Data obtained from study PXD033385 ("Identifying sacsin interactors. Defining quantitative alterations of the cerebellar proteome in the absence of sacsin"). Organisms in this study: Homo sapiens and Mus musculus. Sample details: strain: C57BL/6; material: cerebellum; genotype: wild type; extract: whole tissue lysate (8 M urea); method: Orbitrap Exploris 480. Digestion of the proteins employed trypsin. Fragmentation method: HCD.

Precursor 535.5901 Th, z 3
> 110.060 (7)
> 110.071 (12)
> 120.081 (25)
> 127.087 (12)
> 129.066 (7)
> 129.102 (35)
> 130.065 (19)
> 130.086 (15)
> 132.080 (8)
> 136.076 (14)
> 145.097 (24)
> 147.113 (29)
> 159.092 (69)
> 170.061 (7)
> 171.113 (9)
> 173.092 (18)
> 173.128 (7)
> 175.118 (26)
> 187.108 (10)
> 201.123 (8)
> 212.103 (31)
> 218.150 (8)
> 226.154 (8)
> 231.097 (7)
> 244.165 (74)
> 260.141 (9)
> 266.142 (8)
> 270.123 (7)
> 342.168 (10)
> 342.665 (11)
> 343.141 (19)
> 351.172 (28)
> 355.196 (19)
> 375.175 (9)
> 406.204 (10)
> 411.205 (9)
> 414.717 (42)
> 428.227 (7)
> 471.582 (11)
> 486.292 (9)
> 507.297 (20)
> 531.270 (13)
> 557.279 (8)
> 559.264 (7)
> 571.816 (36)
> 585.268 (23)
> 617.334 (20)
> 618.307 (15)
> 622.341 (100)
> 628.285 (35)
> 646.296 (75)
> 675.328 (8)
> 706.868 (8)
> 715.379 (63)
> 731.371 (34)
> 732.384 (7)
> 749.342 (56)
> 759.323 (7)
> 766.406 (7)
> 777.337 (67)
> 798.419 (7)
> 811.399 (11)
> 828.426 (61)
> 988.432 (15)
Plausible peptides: {"MDRGVSMPNMLEPK": "99%"}
Monoisotopic mass: 1603.7521 Da | Precursor mass error: -2.2 ppm | Matched intensity: 50% | Backbone bonds with an ion: 9 of 13 | Measured neutral mass: 1603.748 Da | Order not fixed by the main ion series: M1-V5
Peak identities: 646.296 [b6]; 244.165 [y2]; 777.337 [b7]; 828.426 [y7]; 749.342 [a7]; 414.717 [y7²⁺]; 628.285 [b6-H2O]; 129.102 [y1-H2O]; 731.371 [y6]; 147.113 [y1]; 585.268 [internal PNMLE]; 617.334 [y5]; 355.196 [y3-H2O]; 343.141 [internal MPN]; 130.086 [y1-NH3]; 988.432 [b9]; 531.270 [a5]; 811.399 [y7-NH3]; 406.204 [y7-NH3²⁺]; 187.108 [y3²⁺]; 486.292 [y4]; 226.154 [y2-H2O]; 759.323 [b7-H2O]; 559.264 [b5]; 428.227 [internal DRGV]